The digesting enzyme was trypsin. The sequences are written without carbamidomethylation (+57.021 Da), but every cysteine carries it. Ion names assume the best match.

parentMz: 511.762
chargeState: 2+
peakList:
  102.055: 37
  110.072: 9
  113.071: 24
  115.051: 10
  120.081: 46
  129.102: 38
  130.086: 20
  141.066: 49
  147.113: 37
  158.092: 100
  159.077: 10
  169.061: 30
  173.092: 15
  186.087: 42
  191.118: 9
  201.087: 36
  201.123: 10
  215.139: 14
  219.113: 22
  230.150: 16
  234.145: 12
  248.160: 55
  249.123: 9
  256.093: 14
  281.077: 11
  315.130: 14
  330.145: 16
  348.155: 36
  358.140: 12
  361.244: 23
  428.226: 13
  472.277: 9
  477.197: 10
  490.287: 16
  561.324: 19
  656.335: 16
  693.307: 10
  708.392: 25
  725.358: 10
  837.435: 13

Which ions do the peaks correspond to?
147.113,y1
248.160,y2
361.244,y3
490.287,y4
561.324,y5
708.392,y6
837.435,y7
186.087,b2
315.130,b3
129.102,y1-H2O
130.086,y1-NH3
230.150,y2-H2O
472.277,y4-H2O
169.061,b2-NH3
158.092,a2
173.092,AE-CO internal
191.118,FA-CO internal
201.087,AE internal
215.139,IT internal
219.113,FA internal
330.145,AEF-H2O internal
348.155,AEF internal
477.197,EFAE internal
102.055,E immonium
120.081,F immonium

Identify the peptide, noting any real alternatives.
NAEFAEITK, probability 99%

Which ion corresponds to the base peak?
The peak at m/z 158.092 is a2: the first 2 residues (NA), charge 1+, minus CO.

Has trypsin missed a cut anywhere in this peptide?
Count: 0.

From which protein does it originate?
Albumin (Alb, P02770), residues 249 to 257.